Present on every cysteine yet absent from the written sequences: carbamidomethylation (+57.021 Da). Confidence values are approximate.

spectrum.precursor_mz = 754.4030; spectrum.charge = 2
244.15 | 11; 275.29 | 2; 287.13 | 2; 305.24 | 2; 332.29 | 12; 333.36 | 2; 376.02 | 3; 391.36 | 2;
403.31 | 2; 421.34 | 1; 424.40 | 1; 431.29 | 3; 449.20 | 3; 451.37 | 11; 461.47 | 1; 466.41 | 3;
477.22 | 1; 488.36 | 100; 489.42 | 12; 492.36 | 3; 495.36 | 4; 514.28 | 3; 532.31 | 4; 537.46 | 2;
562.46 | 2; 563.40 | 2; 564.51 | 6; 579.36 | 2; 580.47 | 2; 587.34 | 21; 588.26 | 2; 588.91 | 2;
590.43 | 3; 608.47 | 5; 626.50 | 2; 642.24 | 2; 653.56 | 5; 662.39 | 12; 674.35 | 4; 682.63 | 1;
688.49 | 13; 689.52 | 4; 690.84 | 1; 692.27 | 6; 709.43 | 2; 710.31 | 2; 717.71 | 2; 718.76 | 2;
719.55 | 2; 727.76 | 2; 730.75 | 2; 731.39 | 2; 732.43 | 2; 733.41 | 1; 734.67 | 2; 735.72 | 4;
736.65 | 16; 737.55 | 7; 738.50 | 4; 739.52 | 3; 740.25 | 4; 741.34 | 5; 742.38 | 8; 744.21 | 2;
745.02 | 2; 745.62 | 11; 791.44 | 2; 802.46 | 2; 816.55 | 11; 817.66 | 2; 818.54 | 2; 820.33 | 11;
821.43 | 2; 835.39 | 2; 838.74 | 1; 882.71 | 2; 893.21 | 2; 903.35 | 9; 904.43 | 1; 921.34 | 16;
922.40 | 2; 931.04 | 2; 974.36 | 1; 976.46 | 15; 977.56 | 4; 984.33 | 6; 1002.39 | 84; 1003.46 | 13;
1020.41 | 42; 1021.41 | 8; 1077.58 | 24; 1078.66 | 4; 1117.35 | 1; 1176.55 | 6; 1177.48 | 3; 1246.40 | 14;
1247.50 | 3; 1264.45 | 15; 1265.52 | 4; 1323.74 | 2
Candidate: ALFVTCGATVPFPK
Est. probability: 99%
Modifications: only the fixed ones
Elemental formula: C71H110N16O18S
Error: +0.6 ppm
Bond coverage: 9 of 13
Observed mass: 1506.791 Da
Annotation: 488.36 is y4, 1002.39 is b10-H2O, 1020.41 is b10, 1077.58 is y10, 587.34 is y5, 921.34 is b9, 1264.45 is b12, 976.46 is y9, 1003.46 is b10-H2O+i, 688.49 is y6, 662.39 is y12^2, 489.42 is y4+i, 332.29 is b3, 816.55 is y8, 820.33 is b8, 745.62 is precursor-H2O^2, 244.15 is y2, 903.35 is b9-H2O, 742.38 is y7-NH3, 1021.41 is b10+i, 692.27 is b6, 1176.55 is y11, 741.34 is y7-H2O, 977.56 is y9+i, 674.35 is b6-H2O, 1078.66 is y10+i, 1265.52 is b12+i, 689.52 is y6+i, 532.31 is b5, 431.29 is b4, 514.28 is b5-H2O, 1177.48 is y11+i, 731.39 is b7-H2O, 802.46 is b8-H2O, 922.40 is b9+i, 588.91 is y11^2, 817.66 is y8+i, 821.43 is b8+i, 588.26 is y5+i, 904.43 is b9-H2O+i

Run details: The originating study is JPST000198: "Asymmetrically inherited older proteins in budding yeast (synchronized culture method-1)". The sample analysed here came from Saccharomyces cerevisiae. The sample: material: mother cells; treatment: alpha-factor synchronization; time: one cell cycle after G1 release; fraction: fraction 23. The digesting enzyme was trypsin. Acquired on LTQ Orbitrap. Fragment masses are of low resolution, good to about 0.5 m/z.